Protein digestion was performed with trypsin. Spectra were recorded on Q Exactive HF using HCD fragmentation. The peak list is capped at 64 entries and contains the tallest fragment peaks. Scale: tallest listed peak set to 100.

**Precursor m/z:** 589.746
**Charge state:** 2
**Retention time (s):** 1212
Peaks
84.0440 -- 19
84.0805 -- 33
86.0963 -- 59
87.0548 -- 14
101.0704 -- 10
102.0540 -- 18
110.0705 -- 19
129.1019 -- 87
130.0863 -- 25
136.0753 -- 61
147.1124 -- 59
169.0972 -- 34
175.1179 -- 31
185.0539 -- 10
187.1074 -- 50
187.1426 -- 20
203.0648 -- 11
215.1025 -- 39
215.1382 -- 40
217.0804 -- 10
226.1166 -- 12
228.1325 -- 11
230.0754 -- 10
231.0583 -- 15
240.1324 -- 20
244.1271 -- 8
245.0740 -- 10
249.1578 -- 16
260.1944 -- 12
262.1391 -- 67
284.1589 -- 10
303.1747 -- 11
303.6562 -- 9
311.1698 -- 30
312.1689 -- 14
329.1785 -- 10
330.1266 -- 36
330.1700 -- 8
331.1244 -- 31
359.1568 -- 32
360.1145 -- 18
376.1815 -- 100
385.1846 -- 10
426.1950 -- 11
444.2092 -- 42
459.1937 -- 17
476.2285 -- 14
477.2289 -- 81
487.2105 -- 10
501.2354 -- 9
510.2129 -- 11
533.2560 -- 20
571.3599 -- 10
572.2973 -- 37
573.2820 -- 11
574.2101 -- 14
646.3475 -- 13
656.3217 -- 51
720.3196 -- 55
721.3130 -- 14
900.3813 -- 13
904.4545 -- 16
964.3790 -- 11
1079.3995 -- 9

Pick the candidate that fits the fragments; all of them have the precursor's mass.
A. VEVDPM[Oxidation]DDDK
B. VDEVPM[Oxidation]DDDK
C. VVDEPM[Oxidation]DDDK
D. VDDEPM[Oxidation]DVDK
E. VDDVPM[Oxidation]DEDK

Choice D (VDDEPM[Oxidation]DVDK).

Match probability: 0.99
Fragment annotation: {"84.0440": "imm(E-H2O)", "84.0805": "imm(K-NH3)", "102.0540": "imm(E)", "129.1019": "y1-H2O", "130.0863": "y1-NH3", "147.1124": "y1", "187.1074": "a2", "215.1025": "b2", "244.1271": "y2-H2O", "262.1391": "y2", "330.1266": "b3", "476.2285": "y4", "574.2101": "int. PM[Oxidation]DVD", "656.3217": "y6-CH4SO", "720.3196": "y6", "964.3790": "y8", "1079.3995": "y9"}